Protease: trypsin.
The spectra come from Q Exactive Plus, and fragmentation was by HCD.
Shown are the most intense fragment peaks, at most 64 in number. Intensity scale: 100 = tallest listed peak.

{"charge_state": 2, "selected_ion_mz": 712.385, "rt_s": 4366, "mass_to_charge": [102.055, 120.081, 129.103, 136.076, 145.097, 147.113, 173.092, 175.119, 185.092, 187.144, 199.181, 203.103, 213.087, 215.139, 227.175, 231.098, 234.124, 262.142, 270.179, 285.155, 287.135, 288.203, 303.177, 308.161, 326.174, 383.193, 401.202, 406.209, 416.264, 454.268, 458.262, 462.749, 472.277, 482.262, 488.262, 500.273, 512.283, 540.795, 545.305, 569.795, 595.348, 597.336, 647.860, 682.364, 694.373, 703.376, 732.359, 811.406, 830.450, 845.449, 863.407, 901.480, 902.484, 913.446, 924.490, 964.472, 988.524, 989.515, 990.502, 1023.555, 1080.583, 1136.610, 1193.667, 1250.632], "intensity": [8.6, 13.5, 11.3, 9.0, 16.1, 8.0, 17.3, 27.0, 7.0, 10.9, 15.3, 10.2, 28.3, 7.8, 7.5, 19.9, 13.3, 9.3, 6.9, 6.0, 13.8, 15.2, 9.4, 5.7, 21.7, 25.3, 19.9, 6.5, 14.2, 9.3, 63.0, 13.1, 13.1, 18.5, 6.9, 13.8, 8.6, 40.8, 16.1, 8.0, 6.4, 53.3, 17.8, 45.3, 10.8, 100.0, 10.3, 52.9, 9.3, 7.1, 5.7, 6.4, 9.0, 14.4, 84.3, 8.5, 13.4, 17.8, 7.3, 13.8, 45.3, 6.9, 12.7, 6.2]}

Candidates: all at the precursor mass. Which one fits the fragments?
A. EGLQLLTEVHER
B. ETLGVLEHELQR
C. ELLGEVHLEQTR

Answer: B (ETLGVLEHELQR).

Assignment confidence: 99%
Assigned peaks:
  102.06 a1
  175.12 y1
  187.14 internal TL-CO
  203.10 a2
  213.09 b2-H2O
  215.14 internal TL
  231.10 b2
  270.18 internal LGV
  303.18 y2
  326.17 b3-H2O
  383.19 b4-H2O
  401.20 b4
  406.21 y6^2+
  416.26 y3
  462.75 y7^2+
  472.28 a5
  482.26 b5-H2O
  500.27 b5
  512.28 y8^2+
  540.80 y9^2+
  545.31 y4
  595.35 b6-H2O
  597.34 y10^2+
  647.86 y11^2+
  682.36 y5
  703.38 precursor-H2O^2+
  811.41 y6
  924.49 y7
  1023.56 y8
  1080.58 y9
  1193.67 y10